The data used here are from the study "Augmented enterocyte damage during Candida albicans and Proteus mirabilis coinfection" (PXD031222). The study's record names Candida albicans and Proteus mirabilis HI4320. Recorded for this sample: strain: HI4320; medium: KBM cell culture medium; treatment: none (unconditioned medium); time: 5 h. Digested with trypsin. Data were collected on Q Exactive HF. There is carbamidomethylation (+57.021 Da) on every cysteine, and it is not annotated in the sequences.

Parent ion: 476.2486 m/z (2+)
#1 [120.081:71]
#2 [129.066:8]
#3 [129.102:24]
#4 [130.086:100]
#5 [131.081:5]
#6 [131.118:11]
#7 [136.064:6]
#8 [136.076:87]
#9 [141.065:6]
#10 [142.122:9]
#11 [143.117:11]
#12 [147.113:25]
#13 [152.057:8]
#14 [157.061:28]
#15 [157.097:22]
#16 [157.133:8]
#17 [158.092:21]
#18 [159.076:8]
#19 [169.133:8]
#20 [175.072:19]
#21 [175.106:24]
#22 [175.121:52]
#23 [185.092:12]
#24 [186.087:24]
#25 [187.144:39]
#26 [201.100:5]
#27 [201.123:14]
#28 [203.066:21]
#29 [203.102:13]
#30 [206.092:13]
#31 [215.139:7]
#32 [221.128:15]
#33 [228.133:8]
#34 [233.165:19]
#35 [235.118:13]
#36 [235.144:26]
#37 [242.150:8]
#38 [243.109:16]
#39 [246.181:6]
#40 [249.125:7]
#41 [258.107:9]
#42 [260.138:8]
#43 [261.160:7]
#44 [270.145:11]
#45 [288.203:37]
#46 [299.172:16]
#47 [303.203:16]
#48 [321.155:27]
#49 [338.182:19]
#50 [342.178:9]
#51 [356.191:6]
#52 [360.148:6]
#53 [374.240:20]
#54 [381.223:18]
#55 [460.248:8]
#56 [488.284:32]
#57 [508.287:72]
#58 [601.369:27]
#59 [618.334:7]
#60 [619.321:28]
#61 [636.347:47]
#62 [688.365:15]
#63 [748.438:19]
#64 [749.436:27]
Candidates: {"SDLQGIYR": 0.99}
Elemental formula: C41H66N12O14 | Theoretical neutral mass: 950.4821 Da | Precursor error: +0.5 ppm | Share of listed intensity explained: 33% | Bonds covered: 5 of 7 | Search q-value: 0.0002 | Protein: Exported protein (PMI2504, B4EWX2) | Position in protein: 353-360 | Species: Proteus mirabilis | Stretches of unproven order: S1-D2, G5-I6
Peak assignments:
imm Y 136.076
y4+ 508.287
y1+ 175.121
y5+ 636.347
y5-NH3+ 619.321
y2-NH3+ 321.155
y6+ 749.436
y1-NH3+ 158.092
b2+ 203.066
y2+ 338.182
a2+ 175.072
LQG internal 299.172
Likely interfering peptide: TTFINAGVK [z=2] - y1+ 147.113, b2+ 203.102, y2+ 246.181, y3+ 303.203, y4+ 374.240, y5+ 488.284, y6+ 601.369, y7+ 748.438